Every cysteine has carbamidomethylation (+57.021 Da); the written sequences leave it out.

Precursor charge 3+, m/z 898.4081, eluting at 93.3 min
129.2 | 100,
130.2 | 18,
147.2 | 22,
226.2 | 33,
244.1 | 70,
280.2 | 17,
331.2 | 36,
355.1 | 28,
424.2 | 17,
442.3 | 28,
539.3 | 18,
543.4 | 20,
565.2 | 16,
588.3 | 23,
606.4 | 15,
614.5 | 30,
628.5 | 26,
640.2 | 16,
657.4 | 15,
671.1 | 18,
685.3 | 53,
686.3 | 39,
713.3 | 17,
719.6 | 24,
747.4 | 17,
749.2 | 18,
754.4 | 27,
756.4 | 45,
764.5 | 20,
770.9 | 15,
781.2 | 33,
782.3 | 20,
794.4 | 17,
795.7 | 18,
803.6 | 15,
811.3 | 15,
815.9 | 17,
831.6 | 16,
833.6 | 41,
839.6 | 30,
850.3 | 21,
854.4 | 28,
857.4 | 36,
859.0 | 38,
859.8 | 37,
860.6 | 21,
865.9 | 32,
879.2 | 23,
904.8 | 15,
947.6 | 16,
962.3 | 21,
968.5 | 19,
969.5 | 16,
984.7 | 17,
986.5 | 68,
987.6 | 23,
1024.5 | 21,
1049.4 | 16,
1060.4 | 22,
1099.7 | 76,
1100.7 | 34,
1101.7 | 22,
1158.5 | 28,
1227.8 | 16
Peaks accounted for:
- 129.2: y1-H2O
- 147.2: y1
- 226.2: y2-H2O
- 244.1: y2
- 331.2: y3
- 588.3: y5
- 614.5: y11++
- 628.5: b12-H3PO4++ or b11++
- 671.1: y12++
- 685.3: y6
- 719.6: y13++
- 756.4: y7
- 781.2: b8-H3PO4
- 782.3: b8-H3PO4 13C
- 854.4: b15++
- 857.4: y8
- 859.0: y16-H3PO4++ or y15++
- 865.9: p-H3PO4+++
- 879.2: b8
- 968.5: y9-H2O
- 986.5: y9
- 987.6: y9 13C
- 1099.7: y10
- 1100.7: y10 13C
- 1158.5: b11-H3PO4
- 1227.8: y11
Ranked matches:
- GDNNS(+79.97)SHSPIS(+79.97)PLKIETAPQESPK (prob. 45%)
- GDNNSSHS(+79.97)PIS(+79.97)PLKIETAPQESPK (prob. 35%)
- GDNNSS(+79.97)HSPIS(+79.97)PLKIETAPQESPK (prob. 20%)
Too few site-determining ions to place the modification firmly.
Neutral mass: 2692.202 Da

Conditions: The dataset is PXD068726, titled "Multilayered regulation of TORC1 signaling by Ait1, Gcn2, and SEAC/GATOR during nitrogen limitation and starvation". Species of origin: Saccharomyces cerevisiae. The study examines how the TORC1 regulators Ait1, Gcn2 and SEAC/GATOR tune TORC1 signalling in budding yeast as cells shift from glutamine to proline medium and then to complete nitrogen starvation. Phosphoproteomics, with total protein measured from the enrichment flow-through, is compared across mutant strains and nitrogen conditions. The sample was digested using trypsin. Recorded on Orbitrap Fusion Lumos. Low-resolution MS/MS; allow 0.5 m/z on fragment masses.